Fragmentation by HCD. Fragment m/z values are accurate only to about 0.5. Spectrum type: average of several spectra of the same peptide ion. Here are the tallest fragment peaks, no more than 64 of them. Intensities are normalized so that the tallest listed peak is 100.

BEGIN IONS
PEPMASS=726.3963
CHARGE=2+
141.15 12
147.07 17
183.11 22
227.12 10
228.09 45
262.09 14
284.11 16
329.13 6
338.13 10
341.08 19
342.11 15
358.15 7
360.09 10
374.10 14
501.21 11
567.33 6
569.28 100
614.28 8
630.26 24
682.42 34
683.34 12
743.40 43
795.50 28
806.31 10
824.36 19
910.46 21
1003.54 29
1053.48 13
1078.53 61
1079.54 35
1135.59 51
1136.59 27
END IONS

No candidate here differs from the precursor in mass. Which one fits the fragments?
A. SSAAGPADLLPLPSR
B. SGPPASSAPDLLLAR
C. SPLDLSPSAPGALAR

It's A: SSAAGPADLLPLPSR.

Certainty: 0.99
Marked peaks: 262.09 -> y2 | 569.28 -> y5 | 682.42 -> y6 | 795.50 -> y7 | 910.46 -> y8 | 1078.53 -> y10 | 1135.59 -> y11 | 374.10 -> b5 | 329.13 -> b8++ | 341.08 -> y3-H2O | 630.26 -> y13-H2O++ | 228.09 -> b3-H2O | 147.07 -> a2 | 683.34 -> y6 13C | 1079.54 -> y10 13C | 1136.59 -> y11 13C